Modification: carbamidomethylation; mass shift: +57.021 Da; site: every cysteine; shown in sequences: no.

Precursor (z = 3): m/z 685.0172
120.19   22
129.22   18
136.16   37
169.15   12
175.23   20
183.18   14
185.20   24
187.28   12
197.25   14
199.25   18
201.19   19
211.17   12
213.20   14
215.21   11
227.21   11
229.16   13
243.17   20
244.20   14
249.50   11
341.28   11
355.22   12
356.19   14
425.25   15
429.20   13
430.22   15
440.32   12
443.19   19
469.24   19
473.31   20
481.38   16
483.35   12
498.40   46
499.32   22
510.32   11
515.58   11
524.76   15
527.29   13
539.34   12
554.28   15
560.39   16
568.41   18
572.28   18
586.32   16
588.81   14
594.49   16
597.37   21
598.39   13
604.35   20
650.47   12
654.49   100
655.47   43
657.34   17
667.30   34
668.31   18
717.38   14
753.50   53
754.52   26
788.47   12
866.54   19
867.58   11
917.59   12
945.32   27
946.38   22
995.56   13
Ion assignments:
175.23: y(1) +R
201.19: y(3)(2+) +II
498.40: y(4) +P
597.37: y(5) +V
654.49: y(6) +G
753.50: y(7) +V
866.54: y(8) +I
995.56: y(9) +E
667.30: b(6)
945.32: b(8) +YD
594.49: b(10)(2+) +IE
481.38: y(4)-17
229.16: b(2)-18
136.16: Imm-Y
655.47: y(6) 13C
668.31: b(6) 13C
754.52: y(7) 13C
867.58: y(8) 13C
Plausible peptides:
#1 M(ox)VADM(ox)SYDIEIVGVPIIR - 99%
Modifications: oxidation on M1 and oxidation on M5
Bond coverage: 10 of 17
Residues whose order the peaks leave open: M1-S6, Y7-D8

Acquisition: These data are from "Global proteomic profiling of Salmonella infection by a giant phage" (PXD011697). The sample was taken from Salmonella phage SPN3US. The study asks whether mass spectrometry can characterise the proteome of the giant Salmonella phage SPN3US during liquid infection of Salmonella Typhimurium. Cultures were infected with phage or mock-infected with buffer and sampled at several time points after infection. Whole-cell proteins were separated by SDS-PAGE and each lane was cut into slices for LC-MS/MS. The sample: material: cells; medium: M9CA medium with glucose. Proteolysis: trypsin. Acquired on Orbitrap Fusion Lumos. The fragment scans are low resolution (about ±0.5 m/z).